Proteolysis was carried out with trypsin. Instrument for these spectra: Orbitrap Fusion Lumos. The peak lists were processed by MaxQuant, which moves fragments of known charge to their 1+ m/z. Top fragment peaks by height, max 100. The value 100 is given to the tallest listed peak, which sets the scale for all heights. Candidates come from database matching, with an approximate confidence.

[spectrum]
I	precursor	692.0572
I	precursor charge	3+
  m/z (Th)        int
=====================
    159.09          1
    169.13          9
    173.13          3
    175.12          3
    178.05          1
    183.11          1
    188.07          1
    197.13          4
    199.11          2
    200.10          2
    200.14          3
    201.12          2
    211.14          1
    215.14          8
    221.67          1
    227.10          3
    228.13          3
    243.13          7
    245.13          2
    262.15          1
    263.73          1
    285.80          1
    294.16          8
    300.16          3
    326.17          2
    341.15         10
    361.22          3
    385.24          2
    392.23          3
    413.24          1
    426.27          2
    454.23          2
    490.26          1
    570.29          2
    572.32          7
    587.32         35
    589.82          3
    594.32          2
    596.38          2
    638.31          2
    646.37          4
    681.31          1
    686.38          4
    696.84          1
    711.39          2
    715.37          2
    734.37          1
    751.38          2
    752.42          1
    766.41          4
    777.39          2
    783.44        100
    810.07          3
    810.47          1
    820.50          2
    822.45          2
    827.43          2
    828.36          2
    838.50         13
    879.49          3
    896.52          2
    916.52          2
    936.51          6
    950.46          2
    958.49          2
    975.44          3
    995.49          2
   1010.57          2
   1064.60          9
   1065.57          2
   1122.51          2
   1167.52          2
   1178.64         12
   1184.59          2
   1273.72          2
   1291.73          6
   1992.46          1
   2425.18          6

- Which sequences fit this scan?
  LEGLKPLSPENLPVPEVSR (near certain)

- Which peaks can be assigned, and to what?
  169.13 → internal PV-CO
173.13 → internal LS-CO
175.12 → y1
183.11 → internal LS-H2O
197.13 → internal PV
199.11 → internal PE-CO
200.14 → internal NL-CO
201.12 → internal LS
211.14 → internal PL
215.14 → a2
227.10 → internal PE
228.13 → internal NL
243.13 → b2
245.13 → y2-NH3
294.16 → y5²⁺
300.16 → b3
326.17 → internal VPE
341.15 → internal PEN
361.22 → y3
385.24 → a4
413.24 → b4
426.27 → internal KPLS
454.23 → internal PENL
490.26 → y4
570.29 → y5-NH3
587.32 → y5
589.82 → b11²⁺
638.31 → internal PLSPEN
646.37 → b12²⁺
686.38 → y6
766.41 → y7-NH3
783.44 → y7
820.50 → b8-H2O
822.45 → y15-H2O²⁺
838.50 → b8
879.49 → y8-NH3
896.52 → y8
916.52 → y17²⁺
1010.57 → y9
1064.60 → b10
1178.64 → b11
1273.72 → b12-H2O
1291.73 → b12